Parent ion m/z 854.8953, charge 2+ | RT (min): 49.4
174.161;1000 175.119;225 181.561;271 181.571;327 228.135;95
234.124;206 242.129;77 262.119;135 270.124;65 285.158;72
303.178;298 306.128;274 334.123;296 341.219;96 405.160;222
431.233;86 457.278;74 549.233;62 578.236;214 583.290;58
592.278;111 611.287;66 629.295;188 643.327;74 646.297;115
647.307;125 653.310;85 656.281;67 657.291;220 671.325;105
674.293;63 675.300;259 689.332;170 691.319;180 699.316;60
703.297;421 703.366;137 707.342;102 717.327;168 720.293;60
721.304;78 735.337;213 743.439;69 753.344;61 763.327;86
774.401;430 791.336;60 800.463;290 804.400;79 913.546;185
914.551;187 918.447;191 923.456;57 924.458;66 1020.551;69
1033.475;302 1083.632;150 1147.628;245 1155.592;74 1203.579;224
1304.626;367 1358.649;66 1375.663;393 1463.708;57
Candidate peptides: {"M[Oxidation]WATK[Acetyl]DNIIC[Carbamidomethyl]DQR": "98%"}
Formula: C71H113N21O24S2
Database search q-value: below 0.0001
Source protein: Elongator complex protein 2 (ELP2, P42935)
Protein positions: 366-378
Order not fixed by the main ion series: M1-W2
Fragment ions: 175.119 y1 +R; 303.178 y2 +Q; 578.236 y4 +C[Carbamidomethyl]D; 691.319 y5 +I; 804.400 y6 +I; 918.447 y7 +N; 1033.475 y8 +D; 1203.579 y9 +K[Acetyl]; 1304.626 y10 +T; 1375.663 y11 +A; 334.123 b2 +M[Oxidation]W; 405.160 b3 +A; 791.336 b6 +TK[Acetyl]D; 646.297 b10 2+; 674.293 y5-NH3; 1358.649 y11-NH3; 270.124 b2-CH4SO; 306.128 a2; 341.219 internal NII

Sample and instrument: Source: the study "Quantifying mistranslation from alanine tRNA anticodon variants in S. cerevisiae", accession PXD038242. Sample source (organism): Saccharomyces cerevisiae. Proteins were proteolysed with trypsin. Acquisition details: instrument Orbitrap Eclipse, fragmentation HCD.